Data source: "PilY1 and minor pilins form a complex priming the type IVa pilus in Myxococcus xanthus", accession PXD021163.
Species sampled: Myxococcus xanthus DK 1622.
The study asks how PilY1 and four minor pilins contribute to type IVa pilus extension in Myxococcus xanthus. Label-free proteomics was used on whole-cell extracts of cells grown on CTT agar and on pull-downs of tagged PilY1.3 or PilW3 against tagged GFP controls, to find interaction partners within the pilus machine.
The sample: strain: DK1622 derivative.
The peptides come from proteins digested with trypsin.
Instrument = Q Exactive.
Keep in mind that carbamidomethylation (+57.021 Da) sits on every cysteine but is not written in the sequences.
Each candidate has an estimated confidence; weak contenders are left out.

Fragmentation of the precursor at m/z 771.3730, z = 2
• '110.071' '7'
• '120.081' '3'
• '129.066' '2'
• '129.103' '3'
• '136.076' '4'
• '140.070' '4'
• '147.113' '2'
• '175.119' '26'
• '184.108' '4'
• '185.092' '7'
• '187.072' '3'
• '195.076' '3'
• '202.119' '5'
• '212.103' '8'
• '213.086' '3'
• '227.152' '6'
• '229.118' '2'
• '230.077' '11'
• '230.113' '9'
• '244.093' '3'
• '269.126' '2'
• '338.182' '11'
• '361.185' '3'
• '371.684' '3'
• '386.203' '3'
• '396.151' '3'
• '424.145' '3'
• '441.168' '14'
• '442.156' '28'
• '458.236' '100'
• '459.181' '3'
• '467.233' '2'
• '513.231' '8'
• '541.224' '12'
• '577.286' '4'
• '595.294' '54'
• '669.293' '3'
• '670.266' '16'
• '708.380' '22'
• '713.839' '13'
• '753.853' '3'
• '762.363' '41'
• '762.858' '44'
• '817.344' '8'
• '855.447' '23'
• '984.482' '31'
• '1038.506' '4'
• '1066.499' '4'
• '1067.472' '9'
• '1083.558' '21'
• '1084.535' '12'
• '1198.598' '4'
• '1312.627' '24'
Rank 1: QTGGDVEFIHPGER
ID confidence: confident, 99%
Mods: none | Matched intensity: 83% | Bond coverage: 9 of 13 | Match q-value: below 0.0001 | Protein's organism: Myxococcus xanthus | Measured neutral mass: 1540.731 Da | Order not shown by the fragments: Q1-T2, G3-D5, G12-E13
Labelled peaks: 175.119 y(1), 361.185 y(3), 458.236 y(4), 595.294 y(5), 708.380 y(6), 855.447 y(7), 984.482 y(8), 1083.558 y(9), 1312.627 y(12), 230.113 b(2), 459.181 b(5), 577.286 y(5)-H2O, 212.103 b(2)-H2O, 213.086 b(2)-NH3, 269.126 b(3)-H2O, 441.168 b(5)-H2O, 442.156 b(5)-NH3, 541.224 b(6)-NH3, 670.266 b(7)-NH3, 817.344 b(8)-NH3, 1066.499 b(10)-H2O, 1067.472 b(10)-NH3, 202.119 a(2), 762.363 p-H2O++, 762.858 p-NH3++, 187.072 internal-GE, 229.118 internal-VE, 230.077 internal-GGD, 110.071 imm H, 120.081 imm F